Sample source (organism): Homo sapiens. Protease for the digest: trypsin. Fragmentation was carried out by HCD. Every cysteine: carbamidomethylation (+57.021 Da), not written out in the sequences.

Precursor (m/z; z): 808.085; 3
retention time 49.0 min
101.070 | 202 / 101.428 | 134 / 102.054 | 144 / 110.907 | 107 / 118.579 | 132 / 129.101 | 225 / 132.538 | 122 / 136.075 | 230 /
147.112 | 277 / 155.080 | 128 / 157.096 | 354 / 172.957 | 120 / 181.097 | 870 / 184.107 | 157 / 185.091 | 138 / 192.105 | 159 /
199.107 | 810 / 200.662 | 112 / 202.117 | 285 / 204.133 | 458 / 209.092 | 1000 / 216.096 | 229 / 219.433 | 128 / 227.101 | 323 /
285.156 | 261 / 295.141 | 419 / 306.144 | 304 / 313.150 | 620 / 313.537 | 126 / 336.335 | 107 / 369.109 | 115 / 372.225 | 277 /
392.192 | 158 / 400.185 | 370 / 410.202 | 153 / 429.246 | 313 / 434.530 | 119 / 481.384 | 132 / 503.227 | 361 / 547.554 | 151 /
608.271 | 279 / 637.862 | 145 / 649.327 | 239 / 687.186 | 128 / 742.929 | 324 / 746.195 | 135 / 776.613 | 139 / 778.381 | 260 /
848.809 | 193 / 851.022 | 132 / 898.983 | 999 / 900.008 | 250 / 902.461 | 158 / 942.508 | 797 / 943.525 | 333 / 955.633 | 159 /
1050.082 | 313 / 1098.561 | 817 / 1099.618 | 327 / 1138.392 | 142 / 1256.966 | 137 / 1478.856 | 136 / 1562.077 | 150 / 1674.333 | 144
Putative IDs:
1. EPPSQSPNTPLQRLVEGYGPAGK (0.90)
Modifications: none; Molecular formula: C106H168N30O35; Calculated monoisotopic mass: 2421.2288 Da; Share of listed intensity explained: 61%; Cleavages seen: 10 of 22; From protein: Cullin-7 (CUL7, Q14999); Organism: Homo sapiens; Stretches of unproven order: E1-P2, P3-Q5, P7-T9, P10-V15, G17-Y18, P20-A21
Annotated peaks:
imm(Q): 101.070
a1: 102.054
y1-H2O: 129.101
imm(Y): 136.075
y1: 147.112
internal GP: 155.080
internal PS-CO: 157.096
internal PS: 185.091
a2: 199.107
y2: 204.133
b2-H2O: 209.092
internal SQ: 216.096
b2: 227.101
internal PSQ-H2O: 295.141
b3-H2O: 306.144
internal PSQ: 313.150
y4: 372.225
internal PSQS: 400.185
internal PPSQ: 410.202
y5: 429.246
b6-H2O: 608.271
y7: 649.327
y14^2: 742.929
y8: 778.381
y17^2: 898.983
y18^2: 942.508
y21^2: 1098.561